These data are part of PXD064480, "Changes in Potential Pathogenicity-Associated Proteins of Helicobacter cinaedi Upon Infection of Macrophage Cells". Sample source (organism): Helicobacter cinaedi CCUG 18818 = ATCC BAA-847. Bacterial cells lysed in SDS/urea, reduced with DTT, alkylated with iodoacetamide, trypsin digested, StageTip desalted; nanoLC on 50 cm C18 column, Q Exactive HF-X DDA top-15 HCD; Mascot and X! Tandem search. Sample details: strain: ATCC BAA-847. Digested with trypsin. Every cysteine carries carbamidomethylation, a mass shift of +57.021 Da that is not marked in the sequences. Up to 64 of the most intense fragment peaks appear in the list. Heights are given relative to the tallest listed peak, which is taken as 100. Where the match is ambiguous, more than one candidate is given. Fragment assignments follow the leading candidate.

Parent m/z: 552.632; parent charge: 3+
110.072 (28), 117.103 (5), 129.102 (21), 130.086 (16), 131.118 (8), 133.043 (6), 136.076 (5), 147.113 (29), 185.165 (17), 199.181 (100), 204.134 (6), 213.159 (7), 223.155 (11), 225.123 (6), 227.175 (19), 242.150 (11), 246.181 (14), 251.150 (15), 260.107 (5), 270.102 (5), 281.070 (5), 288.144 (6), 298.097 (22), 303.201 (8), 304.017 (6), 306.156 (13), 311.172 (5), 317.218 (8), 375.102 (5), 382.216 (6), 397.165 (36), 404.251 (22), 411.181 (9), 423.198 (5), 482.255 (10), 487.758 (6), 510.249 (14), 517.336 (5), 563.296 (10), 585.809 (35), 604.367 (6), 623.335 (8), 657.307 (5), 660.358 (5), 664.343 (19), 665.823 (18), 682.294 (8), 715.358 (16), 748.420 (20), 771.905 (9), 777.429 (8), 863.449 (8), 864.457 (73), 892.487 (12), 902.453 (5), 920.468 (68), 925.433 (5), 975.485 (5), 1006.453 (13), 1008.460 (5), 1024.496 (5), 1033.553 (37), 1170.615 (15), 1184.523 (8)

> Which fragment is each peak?
110.072 Imm-H; 129.102 y1-H2O; 130.086 y1-NH3; 133.043 Imm-C(cam); 147.113 y1; 185.165 internal IV-CO; 199.181 a2; 213.159 internal IV; 223.155 internal HL-CO; 227.175 b2; 246.181 y2; 251.150 internal HL; 260.107 internal VC; 270.102 internal CH-CO; 298.097 internal CH; 317.218 y3; 397.165 internal VCH; 404.251 y4; 411.181 internal CHL; 423.198 internal HLGN[Deamidated]; 510.249 internal IVCH; 517.336 y5; 585.809 y12^2; 604.367 y6; 623.335 b5; 657.307 y13-NH3^2; 665.823 y13^2; 715.358 y14^2; 748.420 y8; 771.905 y15^2; 863.449 y9; 902.453 y10-H2O; 920.468 y10; 1033.553 y11; 1170.615 y12

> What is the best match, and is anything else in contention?
1) IIVCHLGN[Deamidated]GSSISAVK (very strong)

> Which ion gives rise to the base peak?
The ion a2 gives the peak at m/z 199.181; it corresponds to the first 2 residues (II), charge 1+, minus CO.

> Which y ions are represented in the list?
y1, y2, y3, y4, y5, y6, y8, y9, y10, y11, y12, y13, y14 and y15.